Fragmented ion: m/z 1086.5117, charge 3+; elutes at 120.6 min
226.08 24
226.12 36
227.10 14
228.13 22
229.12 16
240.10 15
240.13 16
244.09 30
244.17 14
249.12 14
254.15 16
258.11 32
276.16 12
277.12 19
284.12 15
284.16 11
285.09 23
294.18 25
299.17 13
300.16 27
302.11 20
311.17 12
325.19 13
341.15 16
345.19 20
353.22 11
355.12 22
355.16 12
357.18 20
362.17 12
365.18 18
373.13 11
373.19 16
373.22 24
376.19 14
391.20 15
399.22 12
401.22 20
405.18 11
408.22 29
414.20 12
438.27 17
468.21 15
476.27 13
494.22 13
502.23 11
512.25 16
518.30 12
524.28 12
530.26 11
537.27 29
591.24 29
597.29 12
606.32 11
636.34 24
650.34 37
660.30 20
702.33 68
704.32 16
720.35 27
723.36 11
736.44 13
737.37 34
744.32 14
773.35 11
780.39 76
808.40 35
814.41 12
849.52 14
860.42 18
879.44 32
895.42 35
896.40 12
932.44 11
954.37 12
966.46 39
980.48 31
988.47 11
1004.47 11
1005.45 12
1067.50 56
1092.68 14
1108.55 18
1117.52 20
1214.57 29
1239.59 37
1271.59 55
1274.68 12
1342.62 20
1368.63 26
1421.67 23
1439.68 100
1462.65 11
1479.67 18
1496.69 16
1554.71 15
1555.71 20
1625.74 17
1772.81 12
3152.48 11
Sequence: AFENELGVQEPVGFWDPAGFTADGSVENFK
Estimated confidence: very high
Mods: none
Precursor mass error: +4.4 ppm
Matched intensity: 51%
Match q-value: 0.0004
Order not fixed by the main ion series: A1-E5, G7-V8, V12-W15, G19-F20, F29-K30
Peak identities:
  294.18 y2
  408.22 y3
  537.27 y4
  636.34 y5
  723.36 y6
  780.39 y7
  895.42 y8
  966.46 y9
  1067.50 y10
  1271.59 y12
  1342.62 y13
  1439.68 y14
  720.35 y14(2+)
  1554.71 y15
  591.24 b5
  704.32 b6
  860.42 b8
  988.47 b9
  1117.52 b10
  1214.57 b11
  391.20 y3-17
  1421.67 y14-18
  744.32 b7-17
  226.12 int PAG
  244.09 int ADG
  254.15 int PVG
  284.12 int DPA
  300.16 int ELG
  341.15 int DPAG
  355.12 int ENE-18
  355.16 int QEP
  357.18 int NEL
  373.13 int ENE
  373.19 int PAGF
  399.22 int ELGV
  401.22 int PVGF
  414.20 int NELG
  702.33 int PVGFWD
  1555.71 y15+i

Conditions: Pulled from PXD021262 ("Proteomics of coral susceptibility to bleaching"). Sample conditions: organism: Montipora capitata; material: coral tissue and skeletal matrix. Digest: trypsin. Instrument and fragmentation method: Q Exactive, HCD.